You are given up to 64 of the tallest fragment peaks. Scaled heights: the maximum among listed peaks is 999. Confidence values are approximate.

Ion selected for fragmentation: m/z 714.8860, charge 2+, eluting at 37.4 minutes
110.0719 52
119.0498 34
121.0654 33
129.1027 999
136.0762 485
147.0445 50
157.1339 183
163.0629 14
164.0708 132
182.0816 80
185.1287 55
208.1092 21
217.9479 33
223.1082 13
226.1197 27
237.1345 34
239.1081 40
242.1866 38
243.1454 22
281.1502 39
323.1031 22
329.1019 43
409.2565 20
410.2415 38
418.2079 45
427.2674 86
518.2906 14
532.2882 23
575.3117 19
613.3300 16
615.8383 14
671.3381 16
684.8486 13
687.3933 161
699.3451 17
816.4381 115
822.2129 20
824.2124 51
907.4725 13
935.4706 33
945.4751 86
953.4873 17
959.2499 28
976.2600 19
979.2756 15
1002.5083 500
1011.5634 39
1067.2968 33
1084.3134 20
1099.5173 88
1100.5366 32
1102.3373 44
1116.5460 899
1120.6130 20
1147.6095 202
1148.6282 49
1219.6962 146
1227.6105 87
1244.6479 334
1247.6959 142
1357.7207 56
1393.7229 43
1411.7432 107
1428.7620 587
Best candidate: ALKNGEEIRHVY (confident)
Molecular formula: C63H101N19O19; Mass error: +3.7 ppm; Matched intensity: 68%; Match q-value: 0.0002; From protein: U3 small nucleolar RNA-associated protein 25 homolog (UTP25, Q68CQ4); Location: 299-310; Precursor neutral mass: 1427.757 Da; Residues whose order the peaks leave open: I8-R9
Fragment ions:
y1 182.0816
y2 281.1502
y3 418.2079
y5 687.3933
y6 816.4381
y7 945.4751
y8 1002.5083
y9 1116.5460
y10 1244.6479
y11 1357.7207
b2 185.1287
b4 427.2674
b6 613.3300
b9 1011.5634
b10 1148.6282
b11 1247.6959
y1-H2O 164.0708
y9-NH3 1099.5173
y10-NH3 1227.6105
b4-H2O 409.2565
b4-NH3 410.2415
b11-NH3++ 615.8383
a2 157.1339
a11 1219.6962
p 1428.7620
internal HV 237.1345
internal LK 242.1866
internal KN 243.1454
imm. H 110.0719
imm. Y 136.0762

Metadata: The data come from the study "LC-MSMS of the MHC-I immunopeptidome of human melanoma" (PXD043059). Organism of origin: Homo sapiens. Conditions of this sample: extract: MHC class I immunoprecipitated peptides. Sample preparation did not include digestion with a protease. The instrument in this experiment was orbitrap.